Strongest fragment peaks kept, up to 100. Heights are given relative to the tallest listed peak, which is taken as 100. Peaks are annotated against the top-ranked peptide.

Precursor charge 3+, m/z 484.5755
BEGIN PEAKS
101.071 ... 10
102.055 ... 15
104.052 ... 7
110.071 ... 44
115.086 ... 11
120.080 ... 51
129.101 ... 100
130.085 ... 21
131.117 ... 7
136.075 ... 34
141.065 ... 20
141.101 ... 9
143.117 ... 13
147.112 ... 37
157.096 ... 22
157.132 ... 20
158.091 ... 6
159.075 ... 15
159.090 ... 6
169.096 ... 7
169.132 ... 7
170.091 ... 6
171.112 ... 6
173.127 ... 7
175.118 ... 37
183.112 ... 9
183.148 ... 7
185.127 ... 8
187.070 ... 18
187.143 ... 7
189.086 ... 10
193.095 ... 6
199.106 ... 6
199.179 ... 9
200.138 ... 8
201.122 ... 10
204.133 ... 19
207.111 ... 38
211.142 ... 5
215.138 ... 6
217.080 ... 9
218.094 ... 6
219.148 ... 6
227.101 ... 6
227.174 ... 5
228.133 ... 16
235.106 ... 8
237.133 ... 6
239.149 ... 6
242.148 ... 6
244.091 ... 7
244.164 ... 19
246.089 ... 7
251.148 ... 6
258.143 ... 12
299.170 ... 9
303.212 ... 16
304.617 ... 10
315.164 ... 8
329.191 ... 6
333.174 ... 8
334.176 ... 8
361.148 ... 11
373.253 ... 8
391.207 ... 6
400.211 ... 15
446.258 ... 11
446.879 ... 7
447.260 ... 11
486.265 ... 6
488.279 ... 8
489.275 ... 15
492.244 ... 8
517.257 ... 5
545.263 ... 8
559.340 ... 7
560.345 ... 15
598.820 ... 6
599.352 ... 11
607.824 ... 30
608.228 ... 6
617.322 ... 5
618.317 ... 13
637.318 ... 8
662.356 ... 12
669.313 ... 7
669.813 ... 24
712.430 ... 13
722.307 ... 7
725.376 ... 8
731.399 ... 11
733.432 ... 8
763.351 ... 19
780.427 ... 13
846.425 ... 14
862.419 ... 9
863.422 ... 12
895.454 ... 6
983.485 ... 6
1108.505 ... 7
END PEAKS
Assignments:
175.118,y(1) +R
489.275,y(4) +SQV
618.317,y(5) +E
731.399,y(6) +L
846.425,y(7) +D
983.485,y(8) +H
492.244,y(8)(2+)
669.813,y(11)(2+) +PEE
446.879,y(11)(3+)
211.142,b(2) +IP
158.091,y(1)-17
183.148,a(2)
101.071,imm Q
102.055,imm E
110.071,imm H
Possible peptides:
1) IPEEHDLESQVR, probability 90%
Intensity explained: 17% | Bonds covered: 8 of 11 | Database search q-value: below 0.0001 | Protein match: Regulatory-associated protein of mTOR (RPTOR, A0A671TJV8) | Residues: 974-985 | Neutral mass: 1450.705 Da

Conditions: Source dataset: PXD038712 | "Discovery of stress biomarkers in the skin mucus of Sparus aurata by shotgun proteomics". Sample source (organism): Sparus aurata. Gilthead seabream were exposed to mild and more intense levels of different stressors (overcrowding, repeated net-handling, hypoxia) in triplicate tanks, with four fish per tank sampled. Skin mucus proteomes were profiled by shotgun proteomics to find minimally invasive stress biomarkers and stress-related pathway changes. Sample conditions: material: skin mucus; treatment: hypoxia. Enzymatic digestion was performed using trypsin. Instrument = Q Exactive.